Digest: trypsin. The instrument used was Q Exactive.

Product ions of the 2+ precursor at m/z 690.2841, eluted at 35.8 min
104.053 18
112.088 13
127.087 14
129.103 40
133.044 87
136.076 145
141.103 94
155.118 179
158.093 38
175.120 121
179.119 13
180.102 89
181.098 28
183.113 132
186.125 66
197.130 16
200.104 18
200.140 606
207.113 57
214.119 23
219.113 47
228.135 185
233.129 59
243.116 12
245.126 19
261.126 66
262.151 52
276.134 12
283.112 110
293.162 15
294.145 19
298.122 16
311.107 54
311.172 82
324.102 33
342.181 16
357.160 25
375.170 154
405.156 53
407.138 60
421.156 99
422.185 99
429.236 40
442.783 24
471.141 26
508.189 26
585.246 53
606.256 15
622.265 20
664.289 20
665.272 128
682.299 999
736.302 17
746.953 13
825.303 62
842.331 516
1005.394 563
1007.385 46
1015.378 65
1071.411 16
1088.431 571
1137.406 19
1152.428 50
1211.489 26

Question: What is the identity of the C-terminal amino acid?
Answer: Arginine (R)

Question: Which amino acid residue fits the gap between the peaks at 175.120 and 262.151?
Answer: The residue mass of serine (S) is 87.032, which matches the gap of 87.031.

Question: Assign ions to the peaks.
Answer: immonium M 104.053, immonium R-NH3 112.088, immonium C(cam) 133.044, immonium Y 136.076, y1-NH3 158.093, y1 175.120, a2 200.140, b2 228.135, y2-NH3 245.126, internal-IM[+15.9949] 261.126, y2 262.151, internal-M[+15.9949]Y-CO 283.112, internal-M[+15.9949]Y 311.107, b3-CH4SO 311.172, internal-YC[+57.0215] 324.102, b3-H2O 357.160, b3 375.170, y3-NH3 405.156, internal-YC[+57.0215]P 421.156, y3 422.185, internal-M[+15.9949]YC[+57.0215] 471.141, internal-PYC[+57.0215]S 508.189, y4 585.246, y5-H2O 664.289, y5-NH3 665.272, y5 682.299, y6-NH3 825.303, y6 842.331, y7 1005.394, y8-CH4SO 1088.431, y8 1152.428

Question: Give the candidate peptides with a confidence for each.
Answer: NIM[+15.9949]YC[+57.0215]PYC[+57.0215]SR - 0.99

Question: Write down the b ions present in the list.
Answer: b2 and b3.

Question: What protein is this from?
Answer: C4-type zinc ribbon domain-containing protein (HMPREF9195_02183, A0AA87NQI1, Treponema medium), residues 221 to 230.